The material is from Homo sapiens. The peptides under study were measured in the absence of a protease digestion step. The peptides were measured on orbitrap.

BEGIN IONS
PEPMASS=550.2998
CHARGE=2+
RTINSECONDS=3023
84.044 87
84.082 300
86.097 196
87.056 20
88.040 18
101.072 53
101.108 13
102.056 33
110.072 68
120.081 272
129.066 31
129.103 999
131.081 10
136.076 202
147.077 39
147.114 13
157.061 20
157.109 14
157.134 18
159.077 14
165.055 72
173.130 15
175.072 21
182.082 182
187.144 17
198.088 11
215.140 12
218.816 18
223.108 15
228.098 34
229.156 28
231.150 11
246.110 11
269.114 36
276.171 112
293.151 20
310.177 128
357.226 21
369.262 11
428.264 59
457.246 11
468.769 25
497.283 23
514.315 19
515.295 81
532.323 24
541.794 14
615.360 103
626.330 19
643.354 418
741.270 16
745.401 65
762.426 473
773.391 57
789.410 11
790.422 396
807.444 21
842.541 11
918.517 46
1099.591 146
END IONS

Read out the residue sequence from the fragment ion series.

The precursor at m/z 550.2998, charge 2+, has a neutral mass of 1098.585 Da.

y series, C-terminal end first, starting from the mass of water plus a proton (19.018):
y1 182.082: +163.064 = Y
y2 310.177: +128.095 = K
y3 457.246: +147.069 = F
Spacing between the final y ion and MH+: 642.35 = a gap of unknown composition

b ladder from the N-terminus, baseline proton = 1.007:
b(n) 357.226: +356.219 = a gap of unknown composition
b(n) 428.264: +71.038 = A
b(n) 515.295: +87.031 = S
b(n) 643.354: +128.059 = Q
b(n) 790.422: +147.068 = F
b(n) 918.517: +128.095 = K
Delta (MH+ - H2O - last b): 163.06 = Y

From these steps alone: (356.219 Da)ASQFKY.

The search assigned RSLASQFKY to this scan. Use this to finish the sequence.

The gap of 356.219 is RSL, calculated 356.217.
Whole peptide: calculated 1098.582 Da, measured 1098.585.

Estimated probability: 0.99
Peak identities: 84.044 (imm. Q-17); 84.082 (imm. K-17); 86.097 (imm. L/I); 101.072 (imm. Q); 101.108 (imm. K); 120.081 (imm. F); 131.081 (internal-AS-28); 136.076 (imm. Y); 159.077 (internal-AS); 182.082 (y1); 276.171 (internal-FK); 310.177 (y2); 357.226 (b3); 428.264 (b4); 457.246 (y3); 497.283 (b5-18); 515.295 (b5); 615.360 (a6); 626.330 (b6-17); 643.354 (b6); 762.426 (a7); 773.391 (b7-17); 790.422 (b7); 918.517 (b8); 1099.591 (precursor)